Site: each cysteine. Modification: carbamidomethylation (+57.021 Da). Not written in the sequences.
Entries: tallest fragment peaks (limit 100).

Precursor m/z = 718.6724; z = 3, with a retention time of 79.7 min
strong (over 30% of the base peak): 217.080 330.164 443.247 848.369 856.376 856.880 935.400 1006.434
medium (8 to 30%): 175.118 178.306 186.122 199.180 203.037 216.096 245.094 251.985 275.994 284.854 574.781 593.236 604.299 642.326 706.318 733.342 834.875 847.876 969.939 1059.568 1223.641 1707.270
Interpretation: SEIIPM(ox)FSNLASDEQDSVR
Certainty: 99%
Mods: oxidation on M6
Monoisotopic mass: 2152.9947 Da
Precursor error: +0.3 ppm
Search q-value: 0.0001
Protein: Serine/threonine-protein phosphatase 2A 65 kDa regulatory subunit A alpha isoform (PPP2R1A, P30153)
Location: 203-221
Observed mass: 2152.995 Da
Residues the ladder does not order: S1-E2, P5-L10, Q15-V18
Interpreted peaks: 175.118 = y1, 217.080 = b2, 245.094 = internal PM(ox), 330.164 = b3, 443.247 = b4, 593.236 = internal PM(ox)FSN, 604.299 = y5, 706.318 = internal PM(ox)FSNL, 733.342 = y6, 848.369 = y7, 856.376 = y15^2, 856.880 = y15^2 iso1, 935.400 = y8, 1006.434 = y9

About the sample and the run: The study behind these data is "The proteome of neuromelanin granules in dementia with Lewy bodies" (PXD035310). The material is from Homo sapiens. The proteins underwent trypsin digestion. The mass spectrometer used was Orbitrap Fusion Lumos, with HCD as the fragmentation method.